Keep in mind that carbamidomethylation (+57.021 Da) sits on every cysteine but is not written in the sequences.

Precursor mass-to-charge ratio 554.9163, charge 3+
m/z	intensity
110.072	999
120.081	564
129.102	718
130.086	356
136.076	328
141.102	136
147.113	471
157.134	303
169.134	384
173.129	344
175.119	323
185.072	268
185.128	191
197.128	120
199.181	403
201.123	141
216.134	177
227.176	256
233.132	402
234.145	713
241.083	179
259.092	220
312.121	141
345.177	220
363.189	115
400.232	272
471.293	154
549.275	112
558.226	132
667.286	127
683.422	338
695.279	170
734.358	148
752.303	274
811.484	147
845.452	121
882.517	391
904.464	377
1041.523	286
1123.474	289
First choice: MLDDM(+15.99)HGLEELESK 0.50; or M(+15.99)LDDMHGLEELESK 0.40
Localization is not certain.
Precursor neutral mass: 1661.727 Da
Ions assigned (top candidate): 147.113 = y1; 234.145 = y2; 363.189 = y3; 734.358 = y6; 904.464 = y8; 1041.523 = y9; 129.102 = y1-H2O; 130.086 = y1-NH3; 216.134 = y2-H2O; 345.177 = y3-H2O; 558.226 = b5-CH4SO; 695.279 = b6-CH4SO; 752.303 = b7-CH4SO; 1123.474 = b10-CH4SO; 110.072 = imm H

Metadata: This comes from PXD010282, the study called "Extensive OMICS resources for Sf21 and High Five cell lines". Species listed for the study: Spodoptera frugiperda and Trichoplusia ni. Sample conditions: strain: Sf21; material: cells; extract: tryptic peptides, high pH reversed-phase prefractionated; method: MaxQuant Andromeda peak list, HCD FTMS. The proteins had been digested by trypsin. The peak lists were processed by MaxQuant, which moves fragments of known charge to their 1+ m/z.